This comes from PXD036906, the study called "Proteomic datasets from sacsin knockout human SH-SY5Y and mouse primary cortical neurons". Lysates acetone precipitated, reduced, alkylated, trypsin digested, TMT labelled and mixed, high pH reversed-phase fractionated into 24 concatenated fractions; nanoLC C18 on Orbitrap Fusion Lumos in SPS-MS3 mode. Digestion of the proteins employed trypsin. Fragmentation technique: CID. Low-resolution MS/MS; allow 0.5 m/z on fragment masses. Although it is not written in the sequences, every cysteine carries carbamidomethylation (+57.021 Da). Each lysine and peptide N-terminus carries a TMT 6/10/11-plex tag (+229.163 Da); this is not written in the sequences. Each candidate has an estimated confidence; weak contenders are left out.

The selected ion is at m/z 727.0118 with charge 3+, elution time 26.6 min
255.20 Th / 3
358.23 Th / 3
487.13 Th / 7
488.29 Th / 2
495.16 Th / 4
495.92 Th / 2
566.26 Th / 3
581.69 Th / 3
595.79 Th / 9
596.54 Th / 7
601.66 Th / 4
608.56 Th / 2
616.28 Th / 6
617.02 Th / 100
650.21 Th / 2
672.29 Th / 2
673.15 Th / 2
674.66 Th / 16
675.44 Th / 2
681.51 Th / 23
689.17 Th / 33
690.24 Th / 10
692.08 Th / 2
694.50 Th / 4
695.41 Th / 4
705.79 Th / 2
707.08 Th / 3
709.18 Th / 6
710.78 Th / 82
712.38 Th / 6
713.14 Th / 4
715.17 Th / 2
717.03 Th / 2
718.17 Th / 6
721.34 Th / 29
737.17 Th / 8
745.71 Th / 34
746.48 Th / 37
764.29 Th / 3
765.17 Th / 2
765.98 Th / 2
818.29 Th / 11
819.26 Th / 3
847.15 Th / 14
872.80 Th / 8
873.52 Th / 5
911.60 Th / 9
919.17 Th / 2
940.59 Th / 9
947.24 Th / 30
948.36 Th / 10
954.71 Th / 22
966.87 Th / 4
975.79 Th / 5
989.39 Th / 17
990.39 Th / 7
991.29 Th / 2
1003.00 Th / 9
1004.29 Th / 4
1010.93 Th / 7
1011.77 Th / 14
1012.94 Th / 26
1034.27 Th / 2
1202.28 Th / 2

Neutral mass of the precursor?
Take the m/z, subtract 1.00728, multiply what remains by 3, and you get 2178.014 Da.

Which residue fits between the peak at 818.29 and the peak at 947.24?
gap=128.95; residue=glutamate (E); residue mass=129.04

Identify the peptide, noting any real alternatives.
QESDEESRPQNTNYPR
How sure: confident

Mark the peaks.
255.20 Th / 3 unassigned
358.23 Th / 3 b1
487.13 Th / 7 b2
488.29 Th / 2 b2 iso1
495.16 Th / 4 y8++
495.92 Th / 2 unassigned
566.26 Th / 3 unassigned
581.69 Th / 3 unassigned
595.79 Th / 9 b8++
596.54 Th / 7 unassigned
601.66 Th / 4 unassigned
608.56 Th / 2 unassigned
616.28 Th / 6 unassigned
617.02 Th / 100 y10++
650.21 Th / 2 y5
672.29 Th / 2 unassigned
673.15 Th / 2 unassigned
674.66 Th / 16 unassigned
675.44 Th / 2 unassigned
681.51 Th / 23 y11++
689.17 Th / 33 b4
690.24 Th / 10 b4 iso1
692.08 Th / 2 unassigned
694.50 Th / 4 unassigned
695.41 Th / 4 unassigned
705.79 Th / 2 unassigned
707.08 Th / 3 unassigned
709.18 Th / 6 unassigned
710.78 Th / 82 unassigned
712.38 Th / 6 unassigned
713.14 Th / 4 unassigned
715.17 Th / 2 unassigned
717.03 Th / 2 unassigned
718.17 Th / 6 unassigned
721.34 Th / 29 unassigned
737.17 Th / 8 unassigned
745.71 Th / 34 y12++
746.48 Th / 37 unassigned
764.29 Th / 3 y6
765.17 Th / 2 unassigned
765.98 Th / 2 unassigned
818.29 Th / 11 b5
819.26 Th / 3 b5 iso1
847.15 Th / 14 y14++
872.80 Th / 8 b13++
873.52 Th / 5 unassigned
911.60 Th / 9 y15++
919.17 Th / 2 unassigned
940.59 Th / 9 unassigned
947.24 Th / 30 b6
948.36 Th / 10 b6 iso1
954.71 Th / 22 b14++
966.87 Th / 4 unassigned
975.79 Th / 5 unassigned
989.39 Th / 17 y8
990.39 Th / 7 y8 iso1
991.29 Th / 2 unassigned
1003.00 Th / 9 b15++
1004.29 Th / 4 unassigned
1010.93 Th / 7 unassigned
1011.77 Th / 14 unassigned
1012.94 Th / 26 unassigned
1034.27 Th / 2 unassigned
1202.28 Th / 2 unassigned

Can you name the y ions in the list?
y5, y6, y8, y10, y11, y12, y14 and y15.

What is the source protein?
Transcription intermediary factor 1-alpha (Trim24, Q64127), residues 743 to 758.

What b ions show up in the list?
b1, b2, b4, b5, b6, b8, b13, b14 and b15.